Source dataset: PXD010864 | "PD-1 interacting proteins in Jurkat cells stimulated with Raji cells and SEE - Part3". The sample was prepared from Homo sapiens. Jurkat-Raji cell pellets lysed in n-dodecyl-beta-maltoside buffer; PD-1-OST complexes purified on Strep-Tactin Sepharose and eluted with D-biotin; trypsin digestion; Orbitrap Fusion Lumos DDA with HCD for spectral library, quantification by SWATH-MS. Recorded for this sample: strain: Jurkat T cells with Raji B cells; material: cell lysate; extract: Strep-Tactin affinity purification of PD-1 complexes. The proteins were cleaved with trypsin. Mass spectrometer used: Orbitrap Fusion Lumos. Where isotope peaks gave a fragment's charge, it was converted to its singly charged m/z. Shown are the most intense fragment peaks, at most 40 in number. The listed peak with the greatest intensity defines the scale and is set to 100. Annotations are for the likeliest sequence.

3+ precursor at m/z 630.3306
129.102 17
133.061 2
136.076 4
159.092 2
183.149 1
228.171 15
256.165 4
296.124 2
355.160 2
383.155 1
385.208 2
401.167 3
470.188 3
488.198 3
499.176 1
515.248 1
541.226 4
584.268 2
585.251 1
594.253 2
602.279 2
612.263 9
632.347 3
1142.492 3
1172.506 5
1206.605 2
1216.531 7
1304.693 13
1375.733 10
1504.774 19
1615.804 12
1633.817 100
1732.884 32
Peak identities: {"y5": 632.347, "y11": 1304.693, "y12": 1375.733, "y13": 1504.774, "y14": 1633.817, "y15": 1732.884, "b2": 256.165, "b3": 385.208, "y14-H2O": 1615.804, "a1": 129.102, "a2": 228.171}
Best hit: (cam)-VVEEAPSIFLDAETRR (confidence 35%)
Observed mass: 1887.970 Da